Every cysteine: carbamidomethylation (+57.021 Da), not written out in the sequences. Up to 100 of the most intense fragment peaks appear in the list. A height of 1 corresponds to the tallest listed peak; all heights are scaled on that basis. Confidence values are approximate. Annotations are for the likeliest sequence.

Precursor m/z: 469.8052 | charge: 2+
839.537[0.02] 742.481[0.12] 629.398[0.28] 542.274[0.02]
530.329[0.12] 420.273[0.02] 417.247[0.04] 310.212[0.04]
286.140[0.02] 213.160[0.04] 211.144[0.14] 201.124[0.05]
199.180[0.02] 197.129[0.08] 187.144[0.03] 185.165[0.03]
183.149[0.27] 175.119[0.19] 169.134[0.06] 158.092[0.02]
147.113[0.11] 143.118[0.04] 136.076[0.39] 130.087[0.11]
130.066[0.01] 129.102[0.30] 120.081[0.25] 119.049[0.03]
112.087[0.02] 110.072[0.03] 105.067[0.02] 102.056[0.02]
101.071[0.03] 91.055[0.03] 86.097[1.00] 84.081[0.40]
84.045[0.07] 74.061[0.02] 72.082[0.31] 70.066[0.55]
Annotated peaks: [(175.12, "y1"), (417.25, "y3"), (530.33, "y4"), (629.40, "y5"), (742.48, "y6"), (839.54, "y7"), (420.27, "y7++"), (197.13, "b2"), (310.21, "b3"), (158.09, "y1-NH3"), (169.13, "a2"), (183.15, "int PI-CO"), (185.17, "int IV-CO"), (211.14, "int PI"), (213.16, "int IV"), (70.07, "imm. P"), (72.08, "imm. V"), (84.05, "imm. E-H2O"), (86.10, "imm. L/I"), (102.06, "imm. E"), (112.09, "imm. R-NH3")]
Top candidate: VPIVIIER
P(correct): 99%
Modifications: none
Bonds covered: 6 of 7

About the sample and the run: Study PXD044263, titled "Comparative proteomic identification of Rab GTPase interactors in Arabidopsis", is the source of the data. The material is from Arabidopsis thaliana. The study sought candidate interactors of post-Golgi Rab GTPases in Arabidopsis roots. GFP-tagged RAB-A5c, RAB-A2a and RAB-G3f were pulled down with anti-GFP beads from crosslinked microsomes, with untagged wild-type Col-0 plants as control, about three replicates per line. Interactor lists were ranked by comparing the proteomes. Sample conditions: strain: Col-0; material: roots; treatment: naphthyl acetic acid; dose: 5 µM; time: 3 days after treatment (17 days growth); medium: 0.3x Murashige and Skoog, 1% sucrose, liquid; extract: anti-GFP co-immunoprecipitation of crosslinked microsomes. Digestion enzyme: trypsin. Run on Q Exactive.